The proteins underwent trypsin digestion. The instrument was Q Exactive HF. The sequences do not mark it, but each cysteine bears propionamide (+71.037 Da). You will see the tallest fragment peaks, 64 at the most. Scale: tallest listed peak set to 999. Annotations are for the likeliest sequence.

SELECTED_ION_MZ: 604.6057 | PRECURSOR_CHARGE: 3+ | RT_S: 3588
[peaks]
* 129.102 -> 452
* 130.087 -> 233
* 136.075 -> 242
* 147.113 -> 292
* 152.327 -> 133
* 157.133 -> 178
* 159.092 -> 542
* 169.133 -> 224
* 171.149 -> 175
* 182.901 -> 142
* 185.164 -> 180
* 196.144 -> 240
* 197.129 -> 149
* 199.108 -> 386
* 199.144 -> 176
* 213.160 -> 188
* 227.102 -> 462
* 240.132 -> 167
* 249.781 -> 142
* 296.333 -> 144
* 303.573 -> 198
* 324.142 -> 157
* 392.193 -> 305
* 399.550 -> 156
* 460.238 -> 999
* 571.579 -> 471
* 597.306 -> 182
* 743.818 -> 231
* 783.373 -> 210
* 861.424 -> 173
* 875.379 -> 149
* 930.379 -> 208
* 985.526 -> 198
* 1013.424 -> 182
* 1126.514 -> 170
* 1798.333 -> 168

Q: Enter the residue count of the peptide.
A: 14 residues in total.

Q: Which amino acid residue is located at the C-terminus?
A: K (lysine).

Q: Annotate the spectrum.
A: {"y1": 147.113, "y4": 460.238, "y5": 597.306, "y6": 783.373, "y6^2": 392.193, "y8": 1013.424, "y9": 1126.514, "y11^2": 743.818, "y13^3": 571.579, "b2": 197.129, "y1-H2O": 129.102, "y1-NH3": 130.087, "a2": 169.133, "PE-CO internal": 199.108, "PE internal": 227.102, "WH internal": 324.142, "imm(W)": 159.092}

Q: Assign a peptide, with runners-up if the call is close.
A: VPEWCLDDWHPSEK (prob. 0.99)